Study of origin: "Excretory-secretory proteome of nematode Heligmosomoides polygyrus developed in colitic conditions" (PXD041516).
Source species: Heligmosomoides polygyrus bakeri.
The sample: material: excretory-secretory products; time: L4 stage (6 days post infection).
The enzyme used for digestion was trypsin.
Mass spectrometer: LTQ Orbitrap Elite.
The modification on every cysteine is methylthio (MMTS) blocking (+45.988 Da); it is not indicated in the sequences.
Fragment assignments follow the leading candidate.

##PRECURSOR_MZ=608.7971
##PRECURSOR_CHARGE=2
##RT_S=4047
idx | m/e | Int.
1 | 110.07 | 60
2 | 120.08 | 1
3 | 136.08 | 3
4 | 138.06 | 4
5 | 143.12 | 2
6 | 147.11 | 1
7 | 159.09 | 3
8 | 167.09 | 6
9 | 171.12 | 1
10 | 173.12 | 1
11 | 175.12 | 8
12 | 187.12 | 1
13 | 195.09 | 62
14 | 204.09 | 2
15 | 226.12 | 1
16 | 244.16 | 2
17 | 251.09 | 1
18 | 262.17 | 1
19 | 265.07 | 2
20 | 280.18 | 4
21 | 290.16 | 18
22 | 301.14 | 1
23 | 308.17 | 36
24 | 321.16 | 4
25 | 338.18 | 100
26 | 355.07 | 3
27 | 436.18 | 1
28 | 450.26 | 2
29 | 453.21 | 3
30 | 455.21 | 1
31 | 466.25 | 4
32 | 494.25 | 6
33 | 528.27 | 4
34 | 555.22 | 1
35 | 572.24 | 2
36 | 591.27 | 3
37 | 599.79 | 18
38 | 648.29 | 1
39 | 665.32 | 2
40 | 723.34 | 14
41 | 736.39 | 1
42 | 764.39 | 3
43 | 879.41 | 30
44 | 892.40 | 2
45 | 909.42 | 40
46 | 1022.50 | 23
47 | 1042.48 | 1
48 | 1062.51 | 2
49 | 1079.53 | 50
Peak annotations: 110.07 -> Imm-H, 136.08 -> Imm-Y, 159.09 -> Imm-W, 167.09 -> a2, 175.12 -> y1, 195.09 -> b2, 280.18 -> a3, 290.16 -> b3-H2O, 308.17 -> b3, 321.16 -> y2-NH3, 338.18 -> y2, 436.18 -> y3-NH3, 453.21 -> y3, 455.21 -> y7²⁺, 466.25 -> a4, 494.25 -> b4, 591.27 -> b5-NH3, 599.79 -> parent-H2O²⁺, 648.29 -> b6-NH3, 665.32 -> b6, 723.34 -> y6, 736.39 -> a7, 764.39 -> b7, 879.41 -> b8, 892.40 -> y7-NH3, 909.42 -> y7, 1022.50 -> y8, 1042.48 -> b9, 1062.51 -> y9-NH3, 1079.53 -> y9
Proposed sequence: HGIWNGVDYR (0.99)
Modifications: none
Chemical formula: C55H77N17O15
Calculated monoisotopic mass: 1215.5785 Da
Matched intensity: 94%
Bonds covered: 8 of 9
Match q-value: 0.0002
Taxon: Heligmosomoides polygyrus
Precursor neutral mass: 1215.580 Da
Order taken from the database: N5-G6